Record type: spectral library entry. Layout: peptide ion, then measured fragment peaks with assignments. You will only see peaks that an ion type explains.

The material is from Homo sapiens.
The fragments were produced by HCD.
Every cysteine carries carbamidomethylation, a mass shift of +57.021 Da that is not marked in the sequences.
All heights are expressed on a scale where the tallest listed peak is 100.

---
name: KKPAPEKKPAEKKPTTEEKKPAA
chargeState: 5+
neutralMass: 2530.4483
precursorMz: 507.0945
mass: [101.107,129.102,141.102,169.096,199.107,227.101,240.133,240.169,257.196,258.144,313.186,322.191,355.196,357.860,386.237,426.233,443.255,443.589,483.291,503.496,503.690,503.889,504.091,504.289,514.334,523.286,536.285,542.298,554.327,600.330,602.851,643.373,651.380,664.382,673.377,703.061,726.736,812.945]
rel_int: [7,100,35,32,5,10,9,14,19,21,16,8,9,5,9,6,7,9,7,4,32,44,26,10,5,8,44,21,11,5,17,4,11,4,5,28,6,16]
annotation: ["a_1","b_2(2+)","PA-28 internal","PA internal","PT internal","PE internal","y_3-18","b_2-17","b_2","y_3","y_6-18(2+)","y_6(2+)","PEK internal","y_10(3+)","y_4","APEK internal","y_12(3+)","y_12(3+) iso1","PEKK internal","precursor-18(5+)","precursor-17(5+)","precursor-17(5+) iso1","precursor-17(5+) iso2","precursor-17(5+) iso3","y_5","PAPEK internal","y_10(2+)","y_15(3+)","PAEKK internal","y_11(2+)","b_11(2+)","y_6","b_6","y_12(2+)","b_18(3+)","y_19(3+)","y_20(3+)","y_15(2+)"]
Confidence: almost certain

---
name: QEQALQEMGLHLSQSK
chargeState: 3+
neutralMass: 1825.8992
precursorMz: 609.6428
mass: [110.072,129.102,130.086,147.113,230.114,234.145,240.098,241.081,242.150,251.150,258.108,313.187,350.193,368.157,369.140,386.167,435.246,439.193,440.177,449.235,500.767,552.284,556.281,562.320,565.288,603.637,620.313,620.805,624.297,629.316,685.860,699.380,721.378,776.404,776.895,785.405,809.382,869.485,997.444,1000.522,1129.571]
rel_int: [21,34,11,22,23,22,28,37,22,9,32,12,22,10,100,9,14,14,46,40,26,19,20,36,22,80,32,70,10,24,28,44,26,9,23,10,23,47,13,24,26]
annotation: ["imm. H","y_1-18","y_1-17","y_1","a_2","y_2","b_2-18","b_2-17","LQ internal","LH internal","b_2","QAL internal","y_6(2+)","b_3-18","b_3-17","b_3","y_8(2+)","b_4-18","b_4-17","y_4","y_9(2+)","b_5-18","y_10-18(2+)","y_5","y_10(2+)","precursor-18(3+)","y_11-18(2+)","y_11-17(2+)","b_11-18(2+)","y_11(2+)","y_12(2+)","y_6","y_13(2+)","y_14-18(2+)","y_14-17(2+)","y_14(2+)","b_7-18","y_8","b_9-18","y_9","y_10"]
Confidence: almost certain

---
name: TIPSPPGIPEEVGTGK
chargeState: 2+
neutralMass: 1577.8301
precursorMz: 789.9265
mass: [127.087,129.102,130.086,147.113,155.081,157.097,167.081,185.092,187.144,195.113,204.134,215.139,252.134,264.134,268.165,282.144,305.181,356.145,362.203,365.218,455.213,461.270,542.287,549.302,581.808,590.316,590.814,798.400,816.410,929.492,986.515,1065.565,1083.567,1180.620,1267.649,1364.711]
rel_int: [1,3,1,3,4,7,6,10,16,1,3,8,2,1,4,1,2,1,6,11,2,3,14,3,4,2,100,2,38,1,6,2,21,12,1,2]
annotation: ["PG-28 internal","y_1-18","y_1-17","y_1","PG internal","VG internal","PS-18 internal","PS internal","a_2","PP internal","y_2","b_2","PPG internal","PSP-18 internal","PGI internal","PSP internal","y_3","PEE internal","y_4","PPGI internal","PEEV internal","y_5","y_11(2+)","PSPPGI internal","y_12-18(2+)","y_6","y_12(2+)","y_8-18","y_8","y_9","y_10","y_11-18","y_11","y_12","y_13","y_14"]
Confidence: almost certain

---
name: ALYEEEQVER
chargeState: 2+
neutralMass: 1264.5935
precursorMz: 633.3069
mass: [136.077,157.134,158.093,175.120,185.130,229.120,240.100,241.083,249.161,258.110,259.093,265.120,277.156,286.152,287.137,293.115,304.163,348.194,369.142,386.205,387.154,403.232,422.158,477.237,513.283,514.266,531.292,642.326,660.335,771.366,789.378,900.410,918.422,1063.472,1064.463,1081.485]
rel_int: [100,54,2,32,22,2,3,7,7,3,5,41,2,3,6,36,20,6,6,3,2,17,6,2,7,8,29,9,45,15,89,23,57,2,2,59]
annotation: ["imm. Y","a_2","y_1-17","y_1","b_2","VE internal","EQ-18 internal","EE-18 internal","LY-28 internal","EQ internal","EE internal","YE-28 internal","LY internal","y_2-18","y_2-17","YE internal","y_2","b_3","EEQ-18 internal","y_3-17","EEQ internal","y_3","YEE internal","b_4","y_4-18","y_4-17","y_4","y_5-18","y_5","y_6-18","y_6","y_7-18","y_7","y_8-18","y_8-17","y_8"]
Confidence: almost certain

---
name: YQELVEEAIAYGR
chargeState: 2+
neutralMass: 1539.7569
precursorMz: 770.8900
mass: [136.076,157.134,158.092,175.119,185.129,201.124,215.139,229.118,232.141,243.133,258.109,264.135,275.103,292.130,314.173,342.202,371.192,395.202,404.147,421.172,466.242,534.256,579.326,650.364,779.406,908.450,1007.521,1120.606,1231.624,1249.642]
rel_int: [100,11,5,27,11,9,23,8,10,8,11,5,16,45,5,5,6,8,7,31,17,7,10,18,23,45,40,21,6,33]
annotation: ["imm. Y","AI-28 internal","y_1-17","y_1","AI internal","VE-28 internal","EL-28 internal","VE internal","y_2","EL internal","QE internal","a_2","b_2-17","b_2","EAI internal","ELV internal","QEL internal","y_3","b_3-17","b_3","y_4","b_4","y_5","y_6","y_7","y_8","y_9","y_10","y_11-18","y_11"]
Confidence: almost certain